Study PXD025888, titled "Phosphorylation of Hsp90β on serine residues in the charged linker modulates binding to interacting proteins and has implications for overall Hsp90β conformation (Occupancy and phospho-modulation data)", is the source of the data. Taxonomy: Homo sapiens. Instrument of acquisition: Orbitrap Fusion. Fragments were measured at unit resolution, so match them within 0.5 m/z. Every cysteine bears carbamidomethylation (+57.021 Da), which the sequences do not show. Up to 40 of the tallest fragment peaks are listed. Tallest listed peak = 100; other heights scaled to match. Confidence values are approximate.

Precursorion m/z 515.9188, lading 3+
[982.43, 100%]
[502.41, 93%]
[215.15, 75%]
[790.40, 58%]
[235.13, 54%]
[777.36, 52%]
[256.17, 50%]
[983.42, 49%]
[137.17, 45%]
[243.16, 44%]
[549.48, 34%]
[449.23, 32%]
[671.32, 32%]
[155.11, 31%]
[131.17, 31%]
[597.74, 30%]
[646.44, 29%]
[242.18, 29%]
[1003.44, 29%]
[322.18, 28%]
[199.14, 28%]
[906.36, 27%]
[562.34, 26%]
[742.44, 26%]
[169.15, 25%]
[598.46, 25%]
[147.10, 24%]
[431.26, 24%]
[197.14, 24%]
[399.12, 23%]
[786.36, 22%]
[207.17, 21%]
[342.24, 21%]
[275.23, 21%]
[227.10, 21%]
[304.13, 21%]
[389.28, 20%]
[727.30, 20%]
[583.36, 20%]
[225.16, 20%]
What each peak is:
mz,ion
155.11,y_1 +K[+8.0142]
256.17,y_2 +T
671.32,y_5 +WND
786.36,y_6 +D
982.43,y_8 +PV
243.16,b_2 +IE
137.17,y_1-H2O
225.16,b_2-H2O
322.18,b_6-H2O^2
215.15,a_2
983.42,y_8 M+1
Best candidate: IESPHPVDWNDTK[+8.0142]
Confidence in the match: firm
Close rivals: none close
PTMs: a heavy SILAC label on K13 | Formula: C62[13C]6H100N16[15N]2O23 | Monoisotopic mass: 1544.7351 Da | Precursor mass error: -0.3 ppm | Explained intensity: 36% | Protein: ATP-dependent DNA/RNA helicase DHX36 (DHX36, Q9H2U1) | Residues: 961-973 | Organism: Homo sapiens | Measured neutral mass: 1544.735 Da